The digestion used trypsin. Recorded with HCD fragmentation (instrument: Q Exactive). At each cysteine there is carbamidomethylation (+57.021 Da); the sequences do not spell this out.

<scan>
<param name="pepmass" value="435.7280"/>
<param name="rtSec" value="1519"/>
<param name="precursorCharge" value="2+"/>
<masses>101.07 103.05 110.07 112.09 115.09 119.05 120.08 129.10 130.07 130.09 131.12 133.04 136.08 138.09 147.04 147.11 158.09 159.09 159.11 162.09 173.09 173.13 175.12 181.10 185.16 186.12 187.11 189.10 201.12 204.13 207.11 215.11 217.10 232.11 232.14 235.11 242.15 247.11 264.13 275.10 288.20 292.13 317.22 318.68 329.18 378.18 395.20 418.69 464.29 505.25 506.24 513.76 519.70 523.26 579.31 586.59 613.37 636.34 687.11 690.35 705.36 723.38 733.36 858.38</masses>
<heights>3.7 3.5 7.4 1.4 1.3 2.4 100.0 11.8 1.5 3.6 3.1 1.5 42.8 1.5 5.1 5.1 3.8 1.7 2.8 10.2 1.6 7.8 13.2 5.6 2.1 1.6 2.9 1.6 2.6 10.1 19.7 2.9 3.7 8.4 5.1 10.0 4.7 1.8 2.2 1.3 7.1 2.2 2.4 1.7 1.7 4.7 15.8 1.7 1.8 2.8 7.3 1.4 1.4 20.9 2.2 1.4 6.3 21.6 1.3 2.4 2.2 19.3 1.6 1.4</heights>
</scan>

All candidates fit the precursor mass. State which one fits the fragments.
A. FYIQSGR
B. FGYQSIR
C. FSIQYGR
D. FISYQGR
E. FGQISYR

Choice C (FSIQYGR).

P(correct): 0.99
Matched peaks:
- y1, 175.12
- y2, 232.14
- y3, 395.20
- y4, 523.26
- y5, 636.34
- y5^2, 318.68
- y6, 723.38
- b2, 235.11
- y1-17, 158.09
- y2-17, 215.11
- y3-17, 378.18
- y4-18, 505.25
- y4-17, 506.24
- y6-18, 705.36
- b2-18, 217.10
- a2, 207.11
- int. SI-28, 173.13
- int. SI, 201.12
- int. IQ, 242.15
- int. QY-28, 264.13
- int. QY, 292.13
- int. SIQ, 329.18
- immonium Q, 101.07
- immonium R-17, 112.09
- immonium F, 120.08
- immonium Y, 136.08